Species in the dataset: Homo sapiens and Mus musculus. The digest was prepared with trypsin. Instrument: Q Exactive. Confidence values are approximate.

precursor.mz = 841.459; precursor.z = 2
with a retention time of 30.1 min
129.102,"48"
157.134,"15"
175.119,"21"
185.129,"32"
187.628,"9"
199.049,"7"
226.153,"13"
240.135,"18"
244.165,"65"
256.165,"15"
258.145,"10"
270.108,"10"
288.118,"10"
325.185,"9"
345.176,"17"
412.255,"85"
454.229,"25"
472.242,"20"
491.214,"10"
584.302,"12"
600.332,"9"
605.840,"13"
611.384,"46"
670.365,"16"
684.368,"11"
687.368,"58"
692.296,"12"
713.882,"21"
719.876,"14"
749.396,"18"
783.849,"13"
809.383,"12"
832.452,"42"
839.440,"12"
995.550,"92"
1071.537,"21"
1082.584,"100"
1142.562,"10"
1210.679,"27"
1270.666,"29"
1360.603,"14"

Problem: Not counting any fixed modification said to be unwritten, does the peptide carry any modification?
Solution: No, nothing to report.

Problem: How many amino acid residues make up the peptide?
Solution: 17 residues long.

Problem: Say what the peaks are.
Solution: 244.165 is y2 +PK; 412.255 is y4 +PA; 611.384 is y6 +AK; 995.550 is y10; 1082.584 is y11 +S; 1210.679 is y12 +K; 605.840 is y12 2+; 670.365 is y13 2+ +E; 713.882 is y14 2+ +S; 749.396 is y15 2+ +A; 185.129 is b2 +AL; 256.165 is b3 +A; 472.242 is b5 +SE; 600.332 is b6 +K; 687.368 is b7 +S; 1071.537 is b11; 1142.562 is b12 +A; 1270.666 is b13 +K; 684.368 is b14 2+ +P; 719.876 is b15 2+ +A; 129.102 is y1-H2O; 226.153 is y2-H2O; 325.185 is b4-H2O; 454.229 is b5-H2O; 157.134 is a2; 832.452 is prec-H2O 2+; 240.135 is int. EK-H2O; 258.145 is int. EK; 270.108 is int. ASE-H2O; 288.118 is int. ASE; 345.176 is int. SEK; 584.302 is int. PTADAK

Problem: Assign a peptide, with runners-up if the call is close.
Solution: ALASEKSPTADAKPAPK, confident

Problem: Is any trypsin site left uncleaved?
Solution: Uncut after K6; total 1.

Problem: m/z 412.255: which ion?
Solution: m/z 412.255: y4, the last 4 residues (PAPK), charge 1+.

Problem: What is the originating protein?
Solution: Ladinin-1 (LAD1, O00515, Homo sapiens), residues 266 to 282.

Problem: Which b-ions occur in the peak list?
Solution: b2, b3, b5, b6, b7, b11, b12, b13, b14 and b15.